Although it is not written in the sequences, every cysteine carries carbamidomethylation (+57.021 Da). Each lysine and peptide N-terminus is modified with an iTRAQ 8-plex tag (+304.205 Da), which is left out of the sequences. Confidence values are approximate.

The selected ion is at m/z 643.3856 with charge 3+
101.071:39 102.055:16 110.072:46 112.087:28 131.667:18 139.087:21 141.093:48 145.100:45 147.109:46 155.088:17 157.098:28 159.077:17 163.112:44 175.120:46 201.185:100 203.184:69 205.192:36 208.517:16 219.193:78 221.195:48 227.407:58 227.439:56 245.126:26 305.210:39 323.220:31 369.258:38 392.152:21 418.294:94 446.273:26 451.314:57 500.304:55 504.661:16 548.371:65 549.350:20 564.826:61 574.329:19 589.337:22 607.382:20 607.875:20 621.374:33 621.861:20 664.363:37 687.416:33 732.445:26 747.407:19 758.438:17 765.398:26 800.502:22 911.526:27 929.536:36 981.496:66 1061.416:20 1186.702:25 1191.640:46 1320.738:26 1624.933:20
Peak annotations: 101.071 immonium Q; 102.055 immonium E; 112.087 immonium R-NH3; 175.120 y1; 245.126 y2-NH3; 305.210 intact tag; 369.258 b1^2; 446.273 y4; 500.304 b3^2; 564.826 b4^2; 574.329 y5; 621.374 b5^2; 687.416 y6; 800.502 y7; 911.526 y8-H2O; 929.536 y8; 1191.640 y10
Leading candidate: KFDELLQLASR [firm]
Mods: only the fixed ones; Chemical formula: C73[13C]14H146N22[15N]2O24; Monoisotopic mass: 1927.1352 Da; Precursor error: -0.1 ppm; Intensity explained: 29%; Backbone bonds with an ion: 7 of 10; Observed mass: 1927.135 Da; Residues whose order the peaks leave open: F2-D3, L8-S10

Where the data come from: Biological source: Capra hircus. Protease for the digest: trypsin. Mass spectrometer used: Q Exactive HF.